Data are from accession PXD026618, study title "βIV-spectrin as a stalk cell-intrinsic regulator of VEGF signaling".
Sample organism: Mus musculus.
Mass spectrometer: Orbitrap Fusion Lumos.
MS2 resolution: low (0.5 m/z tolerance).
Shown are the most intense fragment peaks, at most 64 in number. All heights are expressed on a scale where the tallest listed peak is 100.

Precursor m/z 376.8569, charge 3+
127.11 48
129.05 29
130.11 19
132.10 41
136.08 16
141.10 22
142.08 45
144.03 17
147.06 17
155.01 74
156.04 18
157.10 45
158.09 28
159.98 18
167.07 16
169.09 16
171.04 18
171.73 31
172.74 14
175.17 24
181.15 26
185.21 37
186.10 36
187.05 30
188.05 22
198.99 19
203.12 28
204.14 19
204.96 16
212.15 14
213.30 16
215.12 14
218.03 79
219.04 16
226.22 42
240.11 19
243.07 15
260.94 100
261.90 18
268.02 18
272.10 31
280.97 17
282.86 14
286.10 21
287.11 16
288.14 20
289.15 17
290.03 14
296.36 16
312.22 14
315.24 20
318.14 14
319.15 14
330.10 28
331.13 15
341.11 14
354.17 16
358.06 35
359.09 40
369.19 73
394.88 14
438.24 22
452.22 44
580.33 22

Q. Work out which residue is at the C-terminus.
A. R (arginine).

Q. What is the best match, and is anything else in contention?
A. GPAPQKT(ph)PPR
Confidence in the match: 0.99

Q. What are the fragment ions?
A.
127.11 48 a2
129.05 29 n/a
130.11 19 n/a
132.10 41 n/a
136.08 16 n/a
141.10 22 n/a
142.08 45 n/a
144.03 17 n/a
147.06 17 n/a
155.01 74 b2
156.04 18 n/a
157.10 45 y1-H2O
158.09 28 n/a
159.98 18 n/a
167.07 16 n/a
169.09 16 n/a
171.04 18 n/a
171.73 31 n/a
172.74 14 n/a
175.17 24 y1
181.15 26 n/a
185.21 37 y3++
186.10 36 n/a
187.05 30 n/a
188.05 22 n/a
198.99 19 n/a
203.12 28 n/a
204.14 19 n/a
204.96 16 n/a
212.15 14 n/a
213.30 16 n/a
215.12 14 n/a
218.03 79 n/a
219.04 16 n/a
226.22 42 b5++
240.11 19 n/a
243.07 15 n/a
260.94 100 n/a
261.90 18 n/a
268.02 18 n/a
272.10 31 y2
280.97 17 n/a
282.86 14 n/a
286.10 21 n/a
287.11 16 n/a
288.14 20 n/a
289.15 17 n/a
290.03 14 n/a
296.36 16 n/a
312.22 14 n/a
315.24 20 n/a
318.14 14 n/a
319.15 14 n/a
330.10 28 n/a
331.13 15 n/a
341.11 14 n/a
354.17 16 n/a
358.06 35 y9+++
359.09 40 n/a
369.19 73 y3
394.88 14 n/a
438.24 22 n/a
452.22 44 y7++ or y4-H3PO4
580.33 22 y5-H3PO4

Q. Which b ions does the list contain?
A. b2 and b5.